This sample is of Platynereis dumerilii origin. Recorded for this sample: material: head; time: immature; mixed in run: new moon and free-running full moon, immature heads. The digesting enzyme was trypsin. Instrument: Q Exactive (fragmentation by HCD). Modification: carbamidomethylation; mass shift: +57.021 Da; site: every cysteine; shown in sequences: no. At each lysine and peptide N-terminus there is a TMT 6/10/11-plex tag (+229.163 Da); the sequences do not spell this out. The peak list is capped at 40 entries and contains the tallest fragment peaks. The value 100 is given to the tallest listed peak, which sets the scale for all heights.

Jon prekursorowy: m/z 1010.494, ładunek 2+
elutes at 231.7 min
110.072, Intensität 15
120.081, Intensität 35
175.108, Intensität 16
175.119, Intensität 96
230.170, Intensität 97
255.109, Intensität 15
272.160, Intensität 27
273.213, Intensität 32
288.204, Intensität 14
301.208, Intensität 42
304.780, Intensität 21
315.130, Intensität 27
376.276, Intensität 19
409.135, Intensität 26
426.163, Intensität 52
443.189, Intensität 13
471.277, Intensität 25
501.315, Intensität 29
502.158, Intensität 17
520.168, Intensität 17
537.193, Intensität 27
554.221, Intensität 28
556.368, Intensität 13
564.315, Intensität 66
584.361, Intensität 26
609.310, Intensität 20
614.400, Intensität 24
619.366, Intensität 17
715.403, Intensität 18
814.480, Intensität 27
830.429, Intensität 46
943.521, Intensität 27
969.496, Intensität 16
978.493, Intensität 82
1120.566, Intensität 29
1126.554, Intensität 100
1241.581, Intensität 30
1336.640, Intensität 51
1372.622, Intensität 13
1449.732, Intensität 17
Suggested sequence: AM(+15.99)SIMN(+0.98)SFVNDIFER - 60%; else AMSIM(+15.99)N(+0.98)SFVNDIFER - 10%; else none of these - 30%
These differ only in where the modification sits.
Fragment matches, taking the likeliest candidate: {"175.119": "y1", "564.315": "y4", "1126.554": "y9", "1241.581": "y10", "1372.622": "y11", "301.208": "b1", "471.277": "b3-CH4SO", "584.361": "b4-CH4SO", "715.403": "b5-CH4SO", "830.429": "b6-CH4SO", "273.213": "a1", "978.493": "parent-CH4SO^2", "120.081": "imm F", "230.170": "tag ion"}